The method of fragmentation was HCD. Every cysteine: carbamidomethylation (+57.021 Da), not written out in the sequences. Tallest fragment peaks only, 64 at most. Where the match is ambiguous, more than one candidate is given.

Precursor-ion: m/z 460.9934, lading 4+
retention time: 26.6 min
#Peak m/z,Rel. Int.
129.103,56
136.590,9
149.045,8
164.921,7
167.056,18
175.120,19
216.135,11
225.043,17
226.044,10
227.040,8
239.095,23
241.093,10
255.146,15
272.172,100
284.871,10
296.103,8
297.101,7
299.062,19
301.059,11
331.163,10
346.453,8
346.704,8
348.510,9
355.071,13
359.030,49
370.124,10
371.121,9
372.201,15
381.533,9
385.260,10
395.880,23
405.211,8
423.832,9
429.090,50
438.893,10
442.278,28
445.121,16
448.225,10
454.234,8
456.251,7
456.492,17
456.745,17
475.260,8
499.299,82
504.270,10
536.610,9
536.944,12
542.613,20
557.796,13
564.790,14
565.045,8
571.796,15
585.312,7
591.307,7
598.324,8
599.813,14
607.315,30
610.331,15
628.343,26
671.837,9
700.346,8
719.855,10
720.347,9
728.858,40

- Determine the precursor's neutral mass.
  Take the m/z, subtract 1.00728, multiply what remains by 4, and you get 1839.944 Da.

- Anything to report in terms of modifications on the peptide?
  The answer is no.

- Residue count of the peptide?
  It contains 17 residues.

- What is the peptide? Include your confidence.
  {"SKDSPKDREVAEGGLPR": 0.99}

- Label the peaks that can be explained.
  136.590 = y2^2+; 175.120 = y1; 216.135 = b2; 255.146 = y2-17; 272.172 = y2; 331.163 = b3; 348.510 = b9^3+; 381.533 = b10^3+; 385.260 = y3; 405.211 = b11^3+; 442.278 = y4; 448.225 = b12^3+; 456.492 = parent-18^4+; 456.745 = parent-18^4+ 13C; 475.260 = y13^3+; 499.299 = y5; 504.270 = y14^3+; 542.613 = y15^3+; 571.796 = b10^2+; 585.312 = y16^3+; 591.307 = y11-17^2+; 599.813 = y11^2+; 607.315 = b11^2+; 610.331 = y6-18; 628.343 = y6; 671.837 = b12^2+; 700.346 = b13^2+; 719.855 = b14-18^2+; 720.347 = b14-17^2+; 728.858 = b14^2+

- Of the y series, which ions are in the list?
  y1, y2, y3, y4, y5, y6, y11, y13, y14, y15 and y16.

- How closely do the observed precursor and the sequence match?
  Calc. m/z 460.9932, error +0.3 ppm.

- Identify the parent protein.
  Spindlin interactor and repressor of chromatin-binding protein (SPINDOC, Q9BUA3), residues 289 to 305.

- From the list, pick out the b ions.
  b2, b3, b9, b10, b11, b12, b13 and b14.